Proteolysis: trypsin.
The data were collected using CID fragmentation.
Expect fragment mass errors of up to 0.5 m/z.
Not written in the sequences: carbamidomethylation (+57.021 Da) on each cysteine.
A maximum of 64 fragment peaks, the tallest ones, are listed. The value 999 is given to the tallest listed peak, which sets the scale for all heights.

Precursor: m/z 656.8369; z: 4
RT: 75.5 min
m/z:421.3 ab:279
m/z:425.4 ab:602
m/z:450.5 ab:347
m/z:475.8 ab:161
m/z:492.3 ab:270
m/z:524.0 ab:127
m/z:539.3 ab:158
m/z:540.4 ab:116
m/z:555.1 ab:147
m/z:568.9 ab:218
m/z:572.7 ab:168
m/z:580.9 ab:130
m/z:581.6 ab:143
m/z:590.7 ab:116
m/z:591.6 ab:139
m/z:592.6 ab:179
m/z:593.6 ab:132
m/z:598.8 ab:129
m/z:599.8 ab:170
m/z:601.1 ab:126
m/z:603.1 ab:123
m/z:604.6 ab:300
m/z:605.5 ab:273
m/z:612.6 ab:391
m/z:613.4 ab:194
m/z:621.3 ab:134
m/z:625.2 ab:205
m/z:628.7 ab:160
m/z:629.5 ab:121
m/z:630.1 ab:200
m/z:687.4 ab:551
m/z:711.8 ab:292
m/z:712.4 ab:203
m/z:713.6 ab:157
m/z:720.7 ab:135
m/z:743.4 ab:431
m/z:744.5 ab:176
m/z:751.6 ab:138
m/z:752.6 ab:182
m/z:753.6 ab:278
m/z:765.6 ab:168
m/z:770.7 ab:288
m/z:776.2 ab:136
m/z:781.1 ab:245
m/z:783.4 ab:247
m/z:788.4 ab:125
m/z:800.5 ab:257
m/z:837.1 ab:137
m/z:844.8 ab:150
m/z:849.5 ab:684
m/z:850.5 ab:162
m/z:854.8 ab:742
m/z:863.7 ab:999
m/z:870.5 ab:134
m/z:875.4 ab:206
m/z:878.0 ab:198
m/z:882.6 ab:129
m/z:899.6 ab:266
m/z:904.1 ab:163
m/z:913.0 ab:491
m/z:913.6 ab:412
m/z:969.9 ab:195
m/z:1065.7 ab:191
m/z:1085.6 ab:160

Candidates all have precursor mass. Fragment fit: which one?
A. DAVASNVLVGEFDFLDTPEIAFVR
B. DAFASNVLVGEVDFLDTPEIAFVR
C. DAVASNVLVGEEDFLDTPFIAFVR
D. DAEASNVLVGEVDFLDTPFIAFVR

D, sequence DAEASNVLVGEVDFLDTPFIAFVR. Matched ions (b and y): 9 for A, 8 for B, 11 for C and 17 for D.

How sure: 99%
Fragment assignments:
421.3	y3
492.3	y4
752.6	y6
849.5	y7
425.4	y7²⁺
1065.7	y9
770.7	y13²⁺
863.7	y15²⁺
913.0	y16²⁺
969.9	y17²⁺
687.4	b7
800.5	b8
899.6	b9
450.5	b9²⁺
1085.6	b11
850.5	y7 isotope